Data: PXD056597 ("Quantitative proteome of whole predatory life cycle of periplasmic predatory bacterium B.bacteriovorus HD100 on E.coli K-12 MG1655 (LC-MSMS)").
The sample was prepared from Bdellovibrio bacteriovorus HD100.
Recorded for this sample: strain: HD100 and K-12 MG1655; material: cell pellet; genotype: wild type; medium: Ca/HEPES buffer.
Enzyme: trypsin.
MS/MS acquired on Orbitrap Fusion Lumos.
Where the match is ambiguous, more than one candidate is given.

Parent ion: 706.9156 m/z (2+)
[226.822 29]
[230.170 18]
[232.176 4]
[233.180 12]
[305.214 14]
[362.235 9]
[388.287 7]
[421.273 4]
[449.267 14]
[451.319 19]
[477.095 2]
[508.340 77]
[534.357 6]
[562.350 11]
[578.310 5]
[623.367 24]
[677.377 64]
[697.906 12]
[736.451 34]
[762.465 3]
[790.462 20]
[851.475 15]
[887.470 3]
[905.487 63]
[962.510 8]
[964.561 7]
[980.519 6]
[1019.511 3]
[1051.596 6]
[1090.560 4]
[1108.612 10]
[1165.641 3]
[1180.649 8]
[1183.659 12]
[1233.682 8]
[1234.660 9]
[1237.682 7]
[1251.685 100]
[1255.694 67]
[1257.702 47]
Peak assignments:
y1: 451.319
y2: 508.340
y3: 623.367
y4: 736.451
y5: 851.475
y6: 964.561
y7: 1051.596
b1: 362.235
b2: 449.267
b3: 562.350
b4: 677.377
b5: 790.462
b6: 905.487
b7: 962.510
b6-H2O: 887.470
a2: 421.273
a3: 534.357
a5: 762.465
precursor-H2O^2: 697.906
tag ion: 305.214
Call: (tmtpro)-GSLDIDGK(tmtpro)
ID confidence: 99%
Modified residues: a TMTpro tag on the N-terminus and a TMTpro tag on K8
Molecular formula: C49[13C]14H107N11[15N]4O20
Precursor mass error: -0.1 ppm
Intensity explained: 53%
Source protein: Putative pirin-related protein (Bd1232, Q6MNL6)
Order not shown by the fragments: none